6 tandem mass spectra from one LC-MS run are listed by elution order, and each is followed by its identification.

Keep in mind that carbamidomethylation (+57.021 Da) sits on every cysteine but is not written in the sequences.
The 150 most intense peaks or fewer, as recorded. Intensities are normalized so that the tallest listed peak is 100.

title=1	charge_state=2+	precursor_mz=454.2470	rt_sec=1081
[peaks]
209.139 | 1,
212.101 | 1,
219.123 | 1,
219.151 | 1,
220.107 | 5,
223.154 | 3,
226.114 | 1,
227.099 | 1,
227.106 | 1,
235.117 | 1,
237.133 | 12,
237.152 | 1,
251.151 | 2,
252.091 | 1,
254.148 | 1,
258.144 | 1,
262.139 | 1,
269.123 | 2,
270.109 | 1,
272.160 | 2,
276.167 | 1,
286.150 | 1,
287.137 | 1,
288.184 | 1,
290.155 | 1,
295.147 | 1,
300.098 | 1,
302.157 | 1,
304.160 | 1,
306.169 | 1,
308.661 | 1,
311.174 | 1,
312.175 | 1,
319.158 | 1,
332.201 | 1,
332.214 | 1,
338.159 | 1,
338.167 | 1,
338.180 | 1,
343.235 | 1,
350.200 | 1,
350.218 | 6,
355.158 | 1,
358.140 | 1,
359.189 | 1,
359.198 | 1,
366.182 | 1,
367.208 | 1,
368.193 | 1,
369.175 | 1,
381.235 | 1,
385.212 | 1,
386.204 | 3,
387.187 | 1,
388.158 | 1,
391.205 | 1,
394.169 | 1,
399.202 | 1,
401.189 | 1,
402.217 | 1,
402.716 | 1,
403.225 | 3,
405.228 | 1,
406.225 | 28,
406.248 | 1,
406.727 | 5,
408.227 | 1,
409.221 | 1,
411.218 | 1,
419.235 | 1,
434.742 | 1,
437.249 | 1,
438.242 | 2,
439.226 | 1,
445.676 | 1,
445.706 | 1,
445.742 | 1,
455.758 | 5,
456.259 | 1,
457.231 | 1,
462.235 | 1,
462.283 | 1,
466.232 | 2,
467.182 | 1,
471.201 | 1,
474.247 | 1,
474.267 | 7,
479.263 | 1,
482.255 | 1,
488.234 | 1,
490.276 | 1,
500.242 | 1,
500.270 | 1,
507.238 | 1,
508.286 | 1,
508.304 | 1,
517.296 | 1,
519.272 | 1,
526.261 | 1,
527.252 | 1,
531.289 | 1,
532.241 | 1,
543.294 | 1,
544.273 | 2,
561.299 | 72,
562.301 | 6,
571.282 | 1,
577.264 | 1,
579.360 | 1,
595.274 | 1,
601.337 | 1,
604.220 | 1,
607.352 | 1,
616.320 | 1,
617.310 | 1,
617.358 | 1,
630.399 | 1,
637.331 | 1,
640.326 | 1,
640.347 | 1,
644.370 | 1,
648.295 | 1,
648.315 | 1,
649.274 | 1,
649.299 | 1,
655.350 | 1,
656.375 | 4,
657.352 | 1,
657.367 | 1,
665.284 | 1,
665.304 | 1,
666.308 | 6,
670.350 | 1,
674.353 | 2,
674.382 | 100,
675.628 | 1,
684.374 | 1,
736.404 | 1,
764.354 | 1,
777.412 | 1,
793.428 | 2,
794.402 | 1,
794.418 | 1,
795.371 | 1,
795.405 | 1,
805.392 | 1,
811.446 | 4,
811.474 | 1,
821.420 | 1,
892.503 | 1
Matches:
1. LKAEFGDK - 90%
Ions assigned:
262.139: y2 +DK
319.158: y3 +G
466.232: y4 +F
595.274: y5 +E
666.308: y6 +A
794.402: y7 +K
577.264: y5-H2O
648.295: y6-H2O
649.274: y6-NH3
445.742: precursor-NH3^2+
649.299: y6-H2O iso1
795.405: y7 iso1

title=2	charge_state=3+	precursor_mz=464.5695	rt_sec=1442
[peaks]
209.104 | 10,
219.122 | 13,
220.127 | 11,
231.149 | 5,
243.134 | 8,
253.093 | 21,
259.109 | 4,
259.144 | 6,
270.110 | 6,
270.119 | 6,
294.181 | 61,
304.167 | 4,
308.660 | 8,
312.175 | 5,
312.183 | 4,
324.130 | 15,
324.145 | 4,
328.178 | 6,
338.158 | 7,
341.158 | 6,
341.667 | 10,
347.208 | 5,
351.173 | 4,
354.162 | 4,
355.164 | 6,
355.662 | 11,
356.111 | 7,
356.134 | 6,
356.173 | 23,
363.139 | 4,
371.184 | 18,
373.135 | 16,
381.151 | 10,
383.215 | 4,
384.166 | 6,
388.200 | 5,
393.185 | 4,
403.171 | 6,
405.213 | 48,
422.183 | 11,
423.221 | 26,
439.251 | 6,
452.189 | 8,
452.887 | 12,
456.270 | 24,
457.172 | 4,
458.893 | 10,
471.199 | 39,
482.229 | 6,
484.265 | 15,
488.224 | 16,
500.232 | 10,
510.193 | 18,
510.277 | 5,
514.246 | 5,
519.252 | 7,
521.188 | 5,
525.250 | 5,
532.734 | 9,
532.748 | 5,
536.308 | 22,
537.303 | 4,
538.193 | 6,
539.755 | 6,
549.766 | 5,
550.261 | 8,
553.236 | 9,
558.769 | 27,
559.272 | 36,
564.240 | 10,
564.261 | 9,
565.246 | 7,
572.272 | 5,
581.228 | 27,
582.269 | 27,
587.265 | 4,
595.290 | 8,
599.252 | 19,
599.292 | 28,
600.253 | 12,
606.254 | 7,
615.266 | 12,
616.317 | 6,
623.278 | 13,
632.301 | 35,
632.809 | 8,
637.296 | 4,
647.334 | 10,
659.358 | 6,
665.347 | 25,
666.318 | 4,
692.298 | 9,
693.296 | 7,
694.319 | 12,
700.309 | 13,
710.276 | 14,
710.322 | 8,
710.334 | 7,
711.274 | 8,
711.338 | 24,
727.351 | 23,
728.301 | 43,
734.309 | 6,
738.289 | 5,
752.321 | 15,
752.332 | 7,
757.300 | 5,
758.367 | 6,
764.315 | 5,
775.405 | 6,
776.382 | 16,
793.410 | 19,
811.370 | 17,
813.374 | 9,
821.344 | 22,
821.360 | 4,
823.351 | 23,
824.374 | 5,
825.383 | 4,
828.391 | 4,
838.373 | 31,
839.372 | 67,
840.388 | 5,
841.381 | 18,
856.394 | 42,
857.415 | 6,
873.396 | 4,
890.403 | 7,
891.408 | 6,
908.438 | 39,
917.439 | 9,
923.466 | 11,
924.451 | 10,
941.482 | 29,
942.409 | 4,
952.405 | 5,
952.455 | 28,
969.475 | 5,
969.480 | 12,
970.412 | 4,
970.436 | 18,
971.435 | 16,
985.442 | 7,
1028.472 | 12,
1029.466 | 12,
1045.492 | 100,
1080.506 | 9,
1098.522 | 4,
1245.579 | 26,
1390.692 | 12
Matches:
1. KFAHDQELEFK - 99%
Ions assigned:
294.181: y2 +FK
423.221: y3 +E
536.308: y4 +L
665.347: y5 +E
793.410: y6 +Q
908.438: y7 +D
1045.492: y8 +H
558.769: y9^2+ +A
632.301: y10^2+ +F
347.208: b3 +KFA
484.265: b4 +H
599.292: b5 +D
727.351: b6 +Q
856.394: b7 +E
969.480: b8 +L
1098.522: b9 +E
549.766: b9^2+
1245.579: b10 +F
405.213: y3-H2O
647.334: y5-H2O
775.405: y6-H2O
776.382: y6-NH3
388.200: y6-H2O^2+
1028.472: y8-NH3
514.246: y8-H2O^2+
550.261: y9-NH3^2+
259.144: b2-NH3
582.269: b5-NH3
710.322: b6-NH3
355.662: b6-NH3^2+
838.373: b7-H2O
839.372: b7-NH3
952.455: b8-NH3
1080.506: b9-H2O
456.270: a4
941.482: a8
458.893: precursor-NH3^3+
209.104: int(AH)
243.134: int(EL)
253.093: int(HD)
324.130: int(AHD)
356.173: int(FAH)
373.135: int(DQE)
381.151: int(HDQ)
452.189: int(AHDQ)
471.199: int(FAHD)
500.232: int(QELE)
510.193: int(HDQE)
559.272: y9^2+ iso1

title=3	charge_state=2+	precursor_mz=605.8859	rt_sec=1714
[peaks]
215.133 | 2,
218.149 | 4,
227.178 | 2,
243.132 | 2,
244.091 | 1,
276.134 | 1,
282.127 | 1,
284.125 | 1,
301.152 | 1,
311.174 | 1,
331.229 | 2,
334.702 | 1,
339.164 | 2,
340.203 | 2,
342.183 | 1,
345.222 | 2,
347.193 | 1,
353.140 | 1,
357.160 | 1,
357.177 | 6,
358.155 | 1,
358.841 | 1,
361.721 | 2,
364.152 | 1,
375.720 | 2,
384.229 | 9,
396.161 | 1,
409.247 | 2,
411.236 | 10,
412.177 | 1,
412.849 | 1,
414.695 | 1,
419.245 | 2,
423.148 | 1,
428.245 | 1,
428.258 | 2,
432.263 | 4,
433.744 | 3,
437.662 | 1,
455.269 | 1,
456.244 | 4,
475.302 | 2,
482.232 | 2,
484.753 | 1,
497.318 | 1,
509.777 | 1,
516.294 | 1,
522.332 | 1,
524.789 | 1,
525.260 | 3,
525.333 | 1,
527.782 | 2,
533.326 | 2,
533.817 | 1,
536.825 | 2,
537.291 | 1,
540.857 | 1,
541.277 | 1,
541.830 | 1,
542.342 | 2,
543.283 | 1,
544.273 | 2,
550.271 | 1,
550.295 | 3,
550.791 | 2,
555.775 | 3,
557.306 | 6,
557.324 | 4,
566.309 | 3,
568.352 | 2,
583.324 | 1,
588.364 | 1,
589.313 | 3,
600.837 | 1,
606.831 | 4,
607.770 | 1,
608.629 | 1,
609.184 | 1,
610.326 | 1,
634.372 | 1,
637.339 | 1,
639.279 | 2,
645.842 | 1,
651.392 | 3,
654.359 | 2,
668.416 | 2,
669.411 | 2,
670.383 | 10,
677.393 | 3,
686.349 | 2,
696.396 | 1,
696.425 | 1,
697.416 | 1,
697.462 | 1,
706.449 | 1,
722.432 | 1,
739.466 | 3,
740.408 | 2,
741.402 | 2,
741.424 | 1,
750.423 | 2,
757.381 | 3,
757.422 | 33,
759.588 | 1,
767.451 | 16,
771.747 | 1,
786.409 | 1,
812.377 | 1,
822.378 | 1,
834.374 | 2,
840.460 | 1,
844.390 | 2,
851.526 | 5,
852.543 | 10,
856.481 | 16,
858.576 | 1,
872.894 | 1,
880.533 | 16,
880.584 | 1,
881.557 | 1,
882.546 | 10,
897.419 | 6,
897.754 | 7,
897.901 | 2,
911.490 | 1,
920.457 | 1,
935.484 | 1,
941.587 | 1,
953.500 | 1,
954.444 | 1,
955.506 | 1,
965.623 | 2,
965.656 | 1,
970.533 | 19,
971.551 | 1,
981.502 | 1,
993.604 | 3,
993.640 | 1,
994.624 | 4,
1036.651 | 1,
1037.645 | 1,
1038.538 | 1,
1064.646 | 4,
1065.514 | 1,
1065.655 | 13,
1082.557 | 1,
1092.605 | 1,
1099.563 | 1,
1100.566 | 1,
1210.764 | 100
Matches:
1. LRGQQLALIAK - 90%
Ions assigned:
218.149: y2 +AK
331.229: y3 +I
941.587: y9
455.269: b4
583.324: b5 +Q
696.425: b6 +L
767.451: b7 +A
384.229: b7^2+
880.533: b8 +L
993.604: b9 +I
497.318: b9^2+
1064.646: b10 +A
739.466: y7-NH3
566.309: b5-NH3
340.203: b6-NH3^2+
750.423: b7-NH3
375.720: b7-NH3^2+
432.263: b8-NH3^2+
668.416: a6
852.543: a8
965.623: a9
1210.764: precursor

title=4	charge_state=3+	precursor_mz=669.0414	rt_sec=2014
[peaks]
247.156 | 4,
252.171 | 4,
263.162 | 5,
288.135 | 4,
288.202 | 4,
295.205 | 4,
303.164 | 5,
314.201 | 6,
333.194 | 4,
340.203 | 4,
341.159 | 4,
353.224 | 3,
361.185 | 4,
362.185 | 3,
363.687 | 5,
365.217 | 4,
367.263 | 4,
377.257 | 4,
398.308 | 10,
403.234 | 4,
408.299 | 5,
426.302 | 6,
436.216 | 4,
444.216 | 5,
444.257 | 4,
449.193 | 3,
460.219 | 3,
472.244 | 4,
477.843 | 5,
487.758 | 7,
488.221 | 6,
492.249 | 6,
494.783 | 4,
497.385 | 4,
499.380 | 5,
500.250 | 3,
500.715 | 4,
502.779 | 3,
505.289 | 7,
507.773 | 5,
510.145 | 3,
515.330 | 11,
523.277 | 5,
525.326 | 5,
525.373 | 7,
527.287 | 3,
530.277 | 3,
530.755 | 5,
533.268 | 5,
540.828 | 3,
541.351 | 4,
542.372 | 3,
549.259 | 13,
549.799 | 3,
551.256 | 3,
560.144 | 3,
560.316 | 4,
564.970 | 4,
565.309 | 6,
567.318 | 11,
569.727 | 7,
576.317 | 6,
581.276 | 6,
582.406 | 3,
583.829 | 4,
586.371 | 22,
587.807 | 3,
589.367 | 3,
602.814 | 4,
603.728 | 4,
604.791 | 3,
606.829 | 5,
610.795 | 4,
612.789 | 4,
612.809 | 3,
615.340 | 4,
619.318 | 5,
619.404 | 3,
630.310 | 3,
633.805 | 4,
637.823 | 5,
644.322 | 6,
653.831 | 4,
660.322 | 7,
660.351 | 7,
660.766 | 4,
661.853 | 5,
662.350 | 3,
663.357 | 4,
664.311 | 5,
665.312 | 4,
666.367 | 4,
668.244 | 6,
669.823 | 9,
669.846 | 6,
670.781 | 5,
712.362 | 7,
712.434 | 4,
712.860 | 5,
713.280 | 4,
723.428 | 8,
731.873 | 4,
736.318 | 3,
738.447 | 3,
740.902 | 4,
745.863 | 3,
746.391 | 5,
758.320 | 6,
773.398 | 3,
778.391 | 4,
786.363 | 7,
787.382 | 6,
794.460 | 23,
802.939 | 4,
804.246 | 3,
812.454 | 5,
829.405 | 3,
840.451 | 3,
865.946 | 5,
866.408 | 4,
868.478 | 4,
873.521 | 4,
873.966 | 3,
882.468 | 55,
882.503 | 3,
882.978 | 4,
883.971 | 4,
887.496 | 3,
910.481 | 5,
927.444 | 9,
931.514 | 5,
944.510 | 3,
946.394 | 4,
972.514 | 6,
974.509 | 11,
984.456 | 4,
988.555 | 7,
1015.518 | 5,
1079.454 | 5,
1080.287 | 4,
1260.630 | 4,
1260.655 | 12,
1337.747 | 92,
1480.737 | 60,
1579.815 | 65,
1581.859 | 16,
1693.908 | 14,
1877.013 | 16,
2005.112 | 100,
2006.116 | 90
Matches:
1. KIAIVGYGSQGHAHALNLR - 99%
Ions assigned:
288.202: y2 +LR
515.330: y4 +LN
586.371: y5 +A
723.428: y6 +H
794.460: y7 +A
931.514: y8 +H
988.555: y9 +G
494.783: y9^2+
1260.655: y12 +GSQ
712.362: y13^2+ +Y
1480.737: y14 +G
1579.815: y15 +V
564.970: y16^3+ +I
882.468: y17^2+ +A
1877.013: y18 +I
426.302: b4
525.373: b5 +V
582.406: b6 +G
731.873: y14-H2O^2+
873.966: y17-NH3^2+
408.299: b4-H2O
663.357: precursor-NH3^3+
2005.112: precursor
565.309: y16^3+ iso1
712.860: y13^2+ iso1
882.978: y17^2+ iso1
2006.116: precursor iso1

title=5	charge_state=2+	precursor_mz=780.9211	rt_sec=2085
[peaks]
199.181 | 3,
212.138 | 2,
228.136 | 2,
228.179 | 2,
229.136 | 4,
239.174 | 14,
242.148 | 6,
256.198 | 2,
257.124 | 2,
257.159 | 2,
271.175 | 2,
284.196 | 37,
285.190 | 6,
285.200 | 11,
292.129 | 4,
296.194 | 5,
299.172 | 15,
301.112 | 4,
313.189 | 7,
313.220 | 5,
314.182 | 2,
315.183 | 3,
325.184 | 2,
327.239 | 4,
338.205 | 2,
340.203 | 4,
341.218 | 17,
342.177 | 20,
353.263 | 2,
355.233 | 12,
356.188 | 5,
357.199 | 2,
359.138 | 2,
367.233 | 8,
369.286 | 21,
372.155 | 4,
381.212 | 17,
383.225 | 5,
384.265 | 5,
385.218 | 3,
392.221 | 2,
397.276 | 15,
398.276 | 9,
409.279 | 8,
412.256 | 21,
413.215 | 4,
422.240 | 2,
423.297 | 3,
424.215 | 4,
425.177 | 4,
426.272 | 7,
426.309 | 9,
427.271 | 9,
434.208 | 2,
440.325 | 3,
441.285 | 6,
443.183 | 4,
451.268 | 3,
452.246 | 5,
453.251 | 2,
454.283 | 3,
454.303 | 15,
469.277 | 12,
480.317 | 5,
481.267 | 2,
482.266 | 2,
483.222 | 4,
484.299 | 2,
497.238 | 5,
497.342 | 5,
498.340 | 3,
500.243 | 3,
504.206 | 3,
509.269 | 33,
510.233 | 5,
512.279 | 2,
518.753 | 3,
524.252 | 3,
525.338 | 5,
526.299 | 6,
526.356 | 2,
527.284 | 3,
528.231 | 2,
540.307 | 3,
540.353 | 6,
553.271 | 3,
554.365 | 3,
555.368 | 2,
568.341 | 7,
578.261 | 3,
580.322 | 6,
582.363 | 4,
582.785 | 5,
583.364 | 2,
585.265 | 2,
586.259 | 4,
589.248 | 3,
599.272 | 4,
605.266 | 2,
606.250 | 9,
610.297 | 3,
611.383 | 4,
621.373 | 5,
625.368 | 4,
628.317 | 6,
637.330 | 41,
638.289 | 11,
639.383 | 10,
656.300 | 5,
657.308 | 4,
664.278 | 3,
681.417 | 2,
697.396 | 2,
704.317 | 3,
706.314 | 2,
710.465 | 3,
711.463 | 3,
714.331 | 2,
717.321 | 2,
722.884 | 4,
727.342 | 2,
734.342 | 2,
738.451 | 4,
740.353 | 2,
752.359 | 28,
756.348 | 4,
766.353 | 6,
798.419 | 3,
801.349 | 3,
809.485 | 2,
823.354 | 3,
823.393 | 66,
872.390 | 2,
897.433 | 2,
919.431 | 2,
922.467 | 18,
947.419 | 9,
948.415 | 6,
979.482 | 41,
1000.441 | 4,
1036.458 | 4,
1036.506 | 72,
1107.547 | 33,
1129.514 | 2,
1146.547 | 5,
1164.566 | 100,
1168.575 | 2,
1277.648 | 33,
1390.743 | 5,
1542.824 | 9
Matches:
1. VALIGAGGVADGAGAYAK - 99%
Ions assigned:
381.212: y3 +YAK
452.246: y4 +A
509.269: y5 +G
637.330: y7 +GA
752.359: y8 +D
823.393: y9 +A
922.467: y10 +V
979.482: y11 +G
1036.506: y12 +G
518.753: y12^2+
1107.547: y13 +A
1164.566: y14 +G
582.785: y14^2+
1277.648: y15 +I
1390.743: y16 +L
284.196: b3 +VAL
397.276: b4 +I
454.303: b5 +G
525.338: b6 +A
582.363: b7 +G
639.383: b8 +G
738.451: b9 +V
809.485: b10 +A
734.342: y8-H2O
1146.547: y14-H2O
722.884: y17-NH3^2+
621.373: b8-H2O
256.198: a3
369.286: a4
426.309: a5
497.342: a6
554.365: a7
611.383: a8
228.136: int(GVA)
242.148: int(IGA)
257.124: int(GAGA)
292.129: int(GAY)
299.172: int(IGAG)
301.112: int(DGAG)
355.233: int(ALIG)
285.200: b3 iso1
398.276: b4 iso1
453.251: y4 iso1
583.364: b7 iso1

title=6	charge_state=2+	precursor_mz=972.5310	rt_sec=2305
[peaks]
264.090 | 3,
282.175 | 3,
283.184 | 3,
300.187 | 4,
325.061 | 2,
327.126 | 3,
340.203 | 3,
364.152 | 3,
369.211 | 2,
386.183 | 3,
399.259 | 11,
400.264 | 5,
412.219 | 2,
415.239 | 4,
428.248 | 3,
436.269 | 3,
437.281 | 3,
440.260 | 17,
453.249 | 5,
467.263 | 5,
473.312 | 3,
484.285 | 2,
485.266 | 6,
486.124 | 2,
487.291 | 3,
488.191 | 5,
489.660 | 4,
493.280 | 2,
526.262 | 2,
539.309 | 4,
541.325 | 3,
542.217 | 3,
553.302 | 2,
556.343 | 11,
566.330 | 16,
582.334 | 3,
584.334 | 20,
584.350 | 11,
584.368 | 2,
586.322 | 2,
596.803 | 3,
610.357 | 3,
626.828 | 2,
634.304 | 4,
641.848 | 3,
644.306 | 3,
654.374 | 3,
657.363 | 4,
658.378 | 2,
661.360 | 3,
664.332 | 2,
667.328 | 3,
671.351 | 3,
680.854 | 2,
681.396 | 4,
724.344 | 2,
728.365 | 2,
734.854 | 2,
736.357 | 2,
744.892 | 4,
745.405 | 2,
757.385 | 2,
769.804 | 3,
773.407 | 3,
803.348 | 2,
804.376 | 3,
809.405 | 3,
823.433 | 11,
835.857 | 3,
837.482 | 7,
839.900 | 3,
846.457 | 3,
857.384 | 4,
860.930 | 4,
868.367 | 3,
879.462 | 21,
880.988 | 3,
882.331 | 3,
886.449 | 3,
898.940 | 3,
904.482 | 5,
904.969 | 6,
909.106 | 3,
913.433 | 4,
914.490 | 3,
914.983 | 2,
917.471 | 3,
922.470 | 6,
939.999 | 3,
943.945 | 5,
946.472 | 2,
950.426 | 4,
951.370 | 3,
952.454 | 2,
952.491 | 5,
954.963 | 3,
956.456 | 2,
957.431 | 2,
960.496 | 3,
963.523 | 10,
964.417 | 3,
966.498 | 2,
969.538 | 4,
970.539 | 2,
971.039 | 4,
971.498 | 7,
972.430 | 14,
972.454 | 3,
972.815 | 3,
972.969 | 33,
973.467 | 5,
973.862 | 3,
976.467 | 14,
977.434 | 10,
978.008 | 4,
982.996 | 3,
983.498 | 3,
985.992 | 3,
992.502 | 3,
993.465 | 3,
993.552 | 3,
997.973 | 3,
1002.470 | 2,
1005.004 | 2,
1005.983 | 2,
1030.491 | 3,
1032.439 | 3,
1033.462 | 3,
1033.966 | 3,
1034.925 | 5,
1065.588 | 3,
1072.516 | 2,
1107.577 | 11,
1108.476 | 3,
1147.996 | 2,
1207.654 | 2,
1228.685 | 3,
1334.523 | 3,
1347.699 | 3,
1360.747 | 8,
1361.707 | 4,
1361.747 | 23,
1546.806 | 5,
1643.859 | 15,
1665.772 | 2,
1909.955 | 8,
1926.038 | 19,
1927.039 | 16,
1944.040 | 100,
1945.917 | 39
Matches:
1. VSLVGQPGVDLGPVGEPAPR - 90%
Ions assigned:
440.260: y4
879.462: y9
1107.577: y11 +DL
1360.747: y14 +PGV
680.854: y14^2+
744.892: y15^2+ +Q
773.407: y16^2+ +G
300.187: b3 +VSL
399.259: b4 +V
584.334: b6 +GQ
681.396: b7 +P
837.482: b9 +GV
952.491: b10 +D
1065.588: b11 +L
914.490: y19-NH3^2+
282.175: b3-H2O
566.330: b6-H2O
556.343: a6
963.523: precursor-H2O^2+
1944.040: precursor
400.264: b4 iso1

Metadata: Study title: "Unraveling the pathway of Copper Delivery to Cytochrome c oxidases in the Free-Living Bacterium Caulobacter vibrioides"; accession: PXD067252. Species of origin: Caulobacter vibrioides NA1000. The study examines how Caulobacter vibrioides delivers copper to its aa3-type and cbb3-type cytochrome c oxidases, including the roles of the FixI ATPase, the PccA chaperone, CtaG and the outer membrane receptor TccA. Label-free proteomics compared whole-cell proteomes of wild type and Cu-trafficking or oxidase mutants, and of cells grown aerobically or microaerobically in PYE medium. Conditions of this sample: strain: NA1000; material: whole cells. For digestion, trypsin was used. MS used: timsTOF Pro.